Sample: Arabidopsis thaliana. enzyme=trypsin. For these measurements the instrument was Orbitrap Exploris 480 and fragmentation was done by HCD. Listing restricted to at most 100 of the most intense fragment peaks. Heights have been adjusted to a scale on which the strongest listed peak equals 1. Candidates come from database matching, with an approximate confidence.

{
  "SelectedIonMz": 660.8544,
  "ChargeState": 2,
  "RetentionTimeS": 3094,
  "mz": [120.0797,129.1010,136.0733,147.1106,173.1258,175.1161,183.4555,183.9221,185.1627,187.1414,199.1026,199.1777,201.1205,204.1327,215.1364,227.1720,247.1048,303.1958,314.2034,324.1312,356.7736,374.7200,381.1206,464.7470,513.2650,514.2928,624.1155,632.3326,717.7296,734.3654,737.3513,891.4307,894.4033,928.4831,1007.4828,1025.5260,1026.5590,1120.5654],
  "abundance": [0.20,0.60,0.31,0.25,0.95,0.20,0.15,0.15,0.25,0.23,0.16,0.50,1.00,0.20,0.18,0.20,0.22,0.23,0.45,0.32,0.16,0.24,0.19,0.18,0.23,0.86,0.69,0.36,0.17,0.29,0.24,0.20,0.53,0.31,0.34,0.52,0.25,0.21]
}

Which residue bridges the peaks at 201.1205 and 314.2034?
Gap: 113.0829 | Match: leucine or isoleucine (L/I) | Residue mass: 113.0841

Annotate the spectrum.
129.1010 y1-H2O, 136.0733 immonium Y, 147.1106 y1, 173.1258 a2, 199.1777 int. LI-CO, 201.1205 b2, 204.1327 y2, 227.1720 int. LI, 303.1958 y3, 314.2034 b3, 381.1206 int. C[+57.0215]GY, 514.2928 y5, 894.4033 y8, 1007.4828 y9, 1120.5654 y10

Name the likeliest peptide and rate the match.
- TVLIC[+57.0215]GYPNVGK (prob. 99%)

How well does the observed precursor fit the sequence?
theoretical_mz=660.8527; error=+2.6 ppm.

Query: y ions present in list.
y1, y2, y3, y5, y8, y9 and y10.

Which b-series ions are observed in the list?
b2 and b3.

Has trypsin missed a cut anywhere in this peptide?
No, none.